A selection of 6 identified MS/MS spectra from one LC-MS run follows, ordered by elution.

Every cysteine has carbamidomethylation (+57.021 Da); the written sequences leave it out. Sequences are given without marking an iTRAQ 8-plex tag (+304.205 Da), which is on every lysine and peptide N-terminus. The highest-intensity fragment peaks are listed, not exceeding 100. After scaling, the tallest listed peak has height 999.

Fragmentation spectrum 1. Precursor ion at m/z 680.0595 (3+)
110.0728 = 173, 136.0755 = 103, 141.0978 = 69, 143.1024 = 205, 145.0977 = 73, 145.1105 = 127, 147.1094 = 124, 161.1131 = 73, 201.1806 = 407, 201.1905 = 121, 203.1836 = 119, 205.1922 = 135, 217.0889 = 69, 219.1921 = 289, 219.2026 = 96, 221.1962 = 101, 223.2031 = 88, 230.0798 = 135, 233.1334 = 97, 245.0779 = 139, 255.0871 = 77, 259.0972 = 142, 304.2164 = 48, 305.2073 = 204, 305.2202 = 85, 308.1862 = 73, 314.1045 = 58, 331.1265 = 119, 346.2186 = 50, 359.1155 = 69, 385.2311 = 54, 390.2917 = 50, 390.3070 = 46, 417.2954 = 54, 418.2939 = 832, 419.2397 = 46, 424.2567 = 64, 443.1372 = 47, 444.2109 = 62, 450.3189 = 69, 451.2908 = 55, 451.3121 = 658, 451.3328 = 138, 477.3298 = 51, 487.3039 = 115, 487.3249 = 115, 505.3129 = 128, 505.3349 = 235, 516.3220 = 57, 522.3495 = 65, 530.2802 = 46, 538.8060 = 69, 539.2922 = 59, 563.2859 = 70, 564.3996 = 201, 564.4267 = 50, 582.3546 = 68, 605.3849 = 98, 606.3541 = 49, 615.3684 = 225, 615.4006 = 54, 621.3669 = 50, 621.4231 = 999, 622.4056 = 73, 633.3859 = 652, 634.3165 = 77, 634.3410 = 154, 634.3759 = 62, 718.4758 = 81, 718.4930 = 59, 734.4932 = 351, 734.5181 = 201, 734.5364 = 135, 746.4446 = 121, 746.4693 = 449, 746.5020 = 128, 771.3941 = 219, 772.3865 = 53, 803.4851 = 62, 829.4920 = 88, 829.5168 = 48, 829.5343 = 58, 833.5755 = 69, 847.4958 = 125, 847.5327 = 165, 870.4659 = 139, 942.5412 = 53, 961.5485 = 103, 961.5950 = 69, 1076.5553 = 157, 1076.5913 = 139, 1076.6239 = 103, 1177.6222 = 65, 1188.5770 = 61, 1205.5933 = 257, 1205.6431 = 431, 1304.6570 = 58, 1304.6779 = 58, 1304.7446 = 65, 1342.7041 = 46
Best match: LSQLTNDEVLGLK
Conf.: secure
Identified fragments: 245.0779 is internal DE, 331.1265 is internal TND, 390.3070 is a1, 417.2954 is y5++, 418.2939 is b1, 444.2109 is internal LTND, 451.3121 is y1, 477.3298 is a2, 487.3249 is b2-H2O, 505.3349 is b2, 564.3996 is y2, 605.3849 is a3, 615.3684 is b3-H2O, 621.4231 is y3, 633.3859 is b3, 718.4758 is a4, 734.5181 is y4, 746.4693 is b4, 829.5168 is b5-H2O, 833.5755 is y5, 847.5327 is b5, 961.5485 is b6, 1076.5913 is b7, 1205.6431 is b8, 1304.6779 is b9

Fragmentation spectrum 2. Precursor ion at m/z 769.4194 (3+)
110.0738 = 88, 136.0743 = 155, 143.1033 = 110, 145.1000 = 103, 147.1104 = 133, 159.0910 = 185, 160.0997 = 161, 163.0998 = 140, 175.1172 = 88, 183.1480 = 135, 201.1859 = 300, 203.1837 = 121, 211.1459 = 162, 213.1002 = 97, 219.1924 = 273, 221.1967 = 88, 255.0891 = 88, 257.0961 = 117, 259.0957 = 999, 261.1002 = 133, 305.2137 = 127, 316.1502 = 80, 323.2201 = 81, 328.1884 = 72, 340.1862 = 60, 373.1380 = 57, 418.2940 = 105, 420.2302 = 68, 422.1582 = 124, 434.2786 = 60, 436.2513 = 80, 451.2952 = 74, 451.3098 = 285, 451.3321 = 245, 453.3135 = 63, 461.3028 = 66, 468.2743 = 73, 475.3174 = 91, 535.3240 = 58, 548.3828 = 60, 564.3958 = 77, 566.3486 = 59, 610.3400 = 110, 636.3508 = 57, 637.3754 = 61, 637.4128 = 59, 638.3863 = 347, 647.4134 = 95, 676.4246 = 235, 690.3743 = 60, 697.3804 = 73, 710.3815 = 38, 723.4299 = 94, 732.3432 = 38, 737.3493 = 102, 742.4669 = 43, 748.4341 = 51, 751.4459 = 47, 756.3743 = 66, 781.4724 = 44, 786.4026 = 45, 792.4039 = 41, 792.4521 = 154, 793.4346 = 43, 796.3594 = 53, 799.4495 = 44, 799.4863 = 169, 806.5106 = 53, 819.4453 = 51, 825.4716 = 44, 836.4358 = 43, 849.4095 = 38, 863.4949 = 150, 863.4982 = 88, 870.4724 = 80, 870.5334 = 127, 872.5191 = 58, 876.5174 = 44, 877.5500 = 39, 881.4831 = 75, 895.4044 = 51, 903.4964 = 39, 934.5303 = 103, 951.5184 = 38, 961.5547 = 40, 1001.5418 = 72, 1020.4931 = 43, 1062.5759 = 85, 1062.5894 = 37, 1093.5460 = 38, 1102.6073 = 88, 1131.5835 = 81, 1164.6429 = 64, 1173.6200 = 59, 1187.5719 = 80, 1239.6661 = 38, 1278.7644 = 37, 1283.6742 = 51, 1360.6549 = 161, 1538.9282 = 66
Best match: GLYPGAAAGAATMAGVQQLVR
Conf.: secure
Identified fragments: 136.0743 is immonium Y, 175.1172 is y1, 305.2137 is whole tag, 475.3174 is b2, 638.3863 is b3, 742.4669 is y6, 792.4521 is b5, 799.4863 is y7, 863.4949 is b6, 934.5303 is b7, 1001.5418 is y9, 1062.5894 is b9, 1102.6073 is y10, 1173.6200 is y11, 1283.6742 is y13-H2O

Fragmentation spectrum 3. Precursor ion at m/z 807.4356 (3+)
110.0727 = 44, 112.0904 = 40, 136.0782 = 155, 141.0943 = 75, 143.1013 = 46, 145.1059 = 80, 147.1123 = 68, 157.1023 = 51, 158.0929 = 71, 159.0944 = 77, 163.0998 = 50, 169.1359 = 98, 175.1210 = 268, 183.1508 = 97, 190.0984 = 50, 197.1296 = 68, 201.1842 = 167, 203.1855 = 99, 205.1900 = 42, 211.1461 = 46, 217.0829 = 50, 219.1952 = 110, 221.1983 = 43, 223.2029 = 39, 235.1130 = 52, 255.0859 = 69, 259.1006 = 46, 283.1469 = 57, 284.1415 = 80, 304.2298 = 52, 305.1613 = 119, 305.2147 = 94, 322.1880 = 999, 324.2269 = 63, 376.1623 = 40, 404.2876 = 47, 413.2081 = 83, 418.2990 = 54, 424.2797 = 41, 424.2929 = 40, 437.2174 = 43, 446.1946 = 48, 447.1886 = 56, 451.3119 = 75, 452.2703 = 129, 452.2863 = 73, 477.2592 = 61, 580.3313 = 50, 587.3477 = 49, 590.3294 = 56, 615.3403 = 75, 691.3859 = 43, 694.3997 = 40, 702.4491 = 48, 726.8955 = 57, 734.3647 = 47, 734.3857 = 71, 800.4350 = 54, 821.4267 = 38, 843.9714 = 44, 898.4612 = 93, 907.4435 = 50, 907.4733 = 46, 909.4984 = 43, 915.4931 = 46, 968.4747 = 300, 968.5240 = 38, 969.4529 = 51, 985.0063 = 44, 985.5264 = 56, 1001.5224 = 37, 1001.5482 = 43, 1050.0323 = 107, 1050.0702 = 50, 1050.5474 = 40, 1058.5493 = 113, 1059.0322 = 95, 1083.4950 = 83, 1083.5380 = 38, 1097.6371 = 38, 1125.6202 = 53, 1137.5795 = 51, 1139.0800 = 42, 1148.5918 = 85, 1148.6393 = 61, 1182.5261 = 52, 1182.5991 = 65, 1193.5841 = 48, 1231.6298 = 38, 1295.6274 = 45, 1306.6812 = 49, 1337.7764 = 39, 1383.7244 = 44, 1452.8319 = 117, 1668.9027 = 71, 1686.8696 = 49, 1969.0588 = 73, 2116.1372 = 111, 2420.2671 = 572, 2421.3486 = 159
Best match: FYSGRPIIVDFSPVTDFR
Conf.: secure
Identified fragments: 136.0782 is immonium Y, 158.0929 is y1-NH3, 175.1210 is y1, 305.1613 is y2-NH3, 305.2147 is whole tag, 322.1880 is y2, 324.2269 is internal PII, 424.2797 is a1, 437.2174 is y3, 447.1886 is internal DFSP, 452.2863 is b1, 587.3477 is a2, 615.3403 is b2, 734.3857 is y6, 800.4350 is b11++, 821.4267 is y7, 843.9714 is b12++, 898.4612 is b5-NH3, 915.4931 is b5, 968.4747 is y8, 985.0063 is y17++, 1050.0702 is b16++, 1083.4950 is y9, 1097.6371 is a7, 1125.6202 is b7, 1182.5991 is y10, 1337.7764 is b9, 1452.8319 is b10, 1668.9027 is b12-H2O

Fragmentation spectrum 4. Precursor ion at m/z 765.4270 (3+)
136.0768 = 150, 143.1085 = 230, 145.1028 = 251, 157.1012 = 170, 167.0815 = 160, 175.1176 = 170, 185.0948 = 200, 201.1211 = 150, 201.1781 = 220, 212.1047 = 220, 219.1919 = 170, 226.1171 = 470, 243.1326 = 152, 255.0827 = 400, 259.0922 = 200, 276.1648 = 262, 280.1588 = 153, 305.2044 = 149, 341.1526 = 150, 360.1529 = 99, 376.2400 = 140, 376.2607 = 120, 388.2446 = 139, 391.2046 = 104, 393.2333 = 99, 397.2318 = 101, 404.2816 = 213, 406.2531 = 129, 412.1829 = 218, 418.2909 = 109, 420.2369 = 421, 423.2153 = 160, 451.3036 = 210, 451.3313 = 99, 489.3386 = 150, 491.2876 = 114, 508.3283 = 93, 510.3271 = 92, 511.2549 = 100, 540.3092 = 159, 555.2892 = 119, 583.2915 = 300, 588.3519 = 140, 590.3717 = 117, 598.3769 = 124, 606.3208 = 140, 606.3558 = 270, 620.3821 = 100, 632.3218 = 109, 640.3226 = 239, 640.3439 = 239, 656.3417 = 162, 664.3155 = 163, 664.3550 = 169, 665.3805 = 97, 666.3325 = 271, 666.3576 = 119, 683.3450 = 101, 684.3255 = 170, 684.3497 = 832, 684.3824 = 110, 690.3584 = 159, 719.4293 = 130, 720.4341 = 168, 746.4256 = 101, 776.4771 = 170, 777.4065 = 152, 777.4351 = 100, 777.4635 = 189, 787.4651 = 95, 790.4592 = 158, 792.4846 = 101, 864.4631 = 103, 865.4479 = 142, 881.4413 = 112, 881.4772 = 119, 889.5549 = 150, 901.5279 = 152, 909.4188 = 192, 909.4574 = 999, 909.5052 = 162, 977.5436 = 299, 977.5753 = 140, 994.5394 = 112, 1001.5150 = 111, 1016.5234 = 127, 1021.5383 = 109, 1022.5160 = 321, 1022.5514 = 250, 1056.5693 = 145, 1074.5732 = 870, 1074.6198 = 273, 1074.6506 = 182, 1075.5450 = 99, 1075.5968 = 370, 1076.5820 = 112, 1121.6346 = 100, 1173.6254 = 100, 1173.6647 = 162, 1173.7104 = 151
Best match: DYTPQLVVPSILEFVNR
Conf.: secure
Identified fragments: 136.0768 is immonium Y, 175.1176 is y1, 420.2369 is b1, 583.2915 is b2, 666.3325 is b3-H2O, 684.3497 is b3, 777.4351 is y6, 909.4574 is b5, 977.5436 is y8, 1022.5514 is b6, 1056.5693 is y9-H2O, 1074.5732 is y9, 1121.6346 is b7, 1173.6647 is y10

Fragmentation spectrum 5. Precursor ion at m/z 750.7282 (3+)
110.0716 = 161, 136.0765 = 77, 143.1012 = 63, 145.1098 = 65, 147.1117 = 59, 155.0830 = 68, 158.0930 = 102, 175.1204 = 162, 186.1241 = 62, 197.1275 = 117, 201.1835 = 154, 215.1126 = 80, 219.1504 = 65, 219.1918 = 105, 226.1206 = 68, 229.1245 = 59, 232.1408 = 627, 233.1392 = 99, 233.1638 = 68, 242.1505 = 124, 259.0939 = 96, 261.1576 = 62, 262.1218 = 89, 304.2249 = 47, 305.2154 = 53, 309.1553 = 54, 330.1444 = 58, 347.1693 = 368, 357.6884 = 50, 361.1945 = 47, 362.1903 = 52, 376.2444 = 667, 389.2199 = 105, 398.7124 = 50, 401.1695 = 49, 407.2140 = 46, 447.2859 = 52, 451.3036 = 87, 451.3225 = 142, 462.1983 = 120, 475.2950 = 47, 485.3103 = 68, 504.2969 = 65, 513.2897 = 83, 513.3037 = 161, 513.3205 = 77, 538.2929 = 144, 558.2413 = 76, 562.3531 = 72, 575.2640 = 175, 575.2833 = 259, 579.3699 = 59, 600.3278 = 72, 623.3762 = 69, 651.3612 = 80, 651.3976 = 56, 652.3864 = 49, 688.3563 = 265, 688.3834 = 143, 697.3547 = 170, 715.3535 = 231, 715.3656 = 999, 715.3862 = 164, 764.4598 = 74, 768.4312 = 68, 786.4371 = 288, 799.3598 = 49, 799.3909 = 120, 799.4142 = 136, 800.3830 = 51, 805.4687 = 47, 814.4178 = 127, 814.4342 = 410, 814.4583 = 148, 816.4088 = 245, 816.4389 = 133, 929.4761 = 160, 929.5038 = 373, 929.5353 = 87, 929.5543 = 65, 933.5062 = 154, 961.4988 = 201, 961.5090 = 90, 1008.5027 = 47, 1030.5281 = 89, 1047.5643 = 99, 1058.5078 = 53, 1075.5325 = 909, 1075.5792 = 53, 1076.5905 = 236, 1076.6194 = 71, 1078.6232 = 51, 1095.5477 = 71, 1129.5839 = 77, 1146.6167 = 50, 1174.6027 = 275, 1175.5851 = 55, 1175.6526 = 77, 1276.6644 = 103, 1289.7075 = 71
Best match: AHSDVFNVFLQILDDGR
Conf.: secure
Identified fragments: 110.0716 is immonium H, 158.0930 is y1-NH3, 175.1204 is y1, 215.1126 is y2-NH3, 232.1408 is y2, 233.1638 is internal FL-CO, 242.1505 is internal LQ, 261.1576 is internal FL, 305.2154 is whole tag, 330.1444 is y3-NH3, 347.1693 is y3, 376.2444 is b1, 389.2199 is internal FLQ, 398.7124 is b5-H2O++, 401.1695 is internal LDDG, 462.1983 is y4, 485.3103 is a2, 513.3037 is b2, 558.2413 is y5-NH3, 575.2833 is y5, 688.3563 is y6, 697.3547 is b4-H2O, 715.3656 is b4, 786.4371 is a5, 799.3909 is y7-NH3, 814.4342 is b5, 816.4088 is y7, 929.4761 is y16-NH3++, 929.5038 is y8, 933.5062 is a6, 961.5090 is b6, 1058.5078 is b7-NH3, 1075.5325 is b7, 1076.5905 is y9, 1146.6167 is a8, 1174.6027 is b8, 1175.6526 is y10, 1289.7075 is y11

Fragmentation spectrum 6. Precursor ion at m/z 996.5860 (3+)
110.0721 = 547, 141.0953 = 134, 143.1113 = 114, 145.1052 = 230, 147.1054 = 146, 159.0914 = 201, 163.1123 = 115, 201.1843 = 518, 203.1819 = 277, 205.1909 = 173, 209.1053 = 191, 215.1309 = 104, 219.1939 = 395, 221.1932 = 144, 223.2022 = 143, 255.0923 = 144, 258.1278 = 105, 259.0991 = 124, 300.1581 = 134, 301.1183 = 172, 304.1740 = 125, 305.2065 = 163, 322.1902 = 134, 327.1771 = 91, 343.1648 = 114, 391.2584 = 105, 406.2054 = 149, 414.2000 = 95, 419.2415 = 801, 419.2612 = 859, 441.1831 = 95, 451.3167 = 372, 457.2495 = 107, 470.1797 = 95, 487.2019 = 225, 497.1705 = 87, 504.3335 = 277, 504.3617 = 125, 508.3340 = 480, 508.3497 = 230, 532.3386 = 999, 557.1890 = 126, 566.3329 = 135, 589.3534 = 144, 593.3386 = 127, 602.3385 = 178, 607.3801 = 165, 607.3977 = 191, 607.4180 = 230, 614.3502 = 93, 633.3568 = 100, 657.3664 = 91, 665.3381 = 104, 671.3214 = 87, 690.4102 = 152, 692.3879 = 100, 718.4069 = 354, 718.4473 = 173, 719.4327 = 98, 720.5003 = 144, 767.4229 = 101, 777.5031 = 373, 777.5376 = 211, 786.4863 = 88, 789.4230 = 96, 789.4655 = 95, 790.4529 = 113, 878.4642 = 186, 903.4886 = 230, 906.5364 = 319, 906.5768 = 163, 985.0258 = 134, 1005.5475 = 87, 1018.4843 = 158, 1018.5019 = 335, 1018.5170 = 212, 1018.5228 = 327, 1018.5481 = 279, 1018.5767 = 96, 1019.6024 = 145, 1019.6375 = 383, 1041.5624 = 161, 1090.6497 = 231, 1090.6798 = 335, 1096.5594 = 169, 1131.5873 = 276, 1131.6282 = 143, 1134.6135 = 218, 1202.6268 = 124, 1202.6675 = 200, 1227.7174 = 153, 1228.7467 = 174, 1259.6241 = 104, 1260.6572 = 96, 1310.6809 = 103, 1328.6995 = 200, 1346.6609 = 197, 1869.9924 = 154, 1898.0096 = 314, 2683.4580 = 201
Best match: NIWANDLAGSLSTLHALEGIVGK
Conf.: secure
Identified fragments: 110.0721 is immonium H, 159.0914 is immonium W, 391.2584 is a1, 414.2000 is internal ANDL, 419.2612 is b1, 451.3167 is y1, 508.3340 is y2, 532.3386 is b2, 607.4180 is y3, 718.4069 is b3, 720.5003 is y4, 777.5031 is y5, 789.4655 is b4, 903.4886 is b5, 985.0258 is b16++, 1018.5228 is b6, 1019.6375 is y7, 1041.5624 is b17++, 1090.6798 is y8, 1131.6282 is b7, 1134.6135 is b19++, 1202.6268 is b8, 1227.7174 is y9, 1260.6572 is b22-NH3++, 1328.6995 is b10-H2O, 1898.0096 is b15

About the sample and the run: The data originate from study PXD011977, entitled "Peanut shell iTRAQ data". The specimen is from Arachis hypogaea. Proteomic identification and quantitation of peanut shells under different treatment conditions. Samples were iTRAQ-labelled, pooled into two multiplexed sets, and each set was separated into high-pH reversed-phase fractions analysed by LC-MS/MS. The sample: run type: fraction series; material: shell; extract: high-pH reversed-phase peptide fraction; itraq channels: mixed treatment conditions. The digestion used trypsin. The instrument in this experiment was TripleTOF 5600.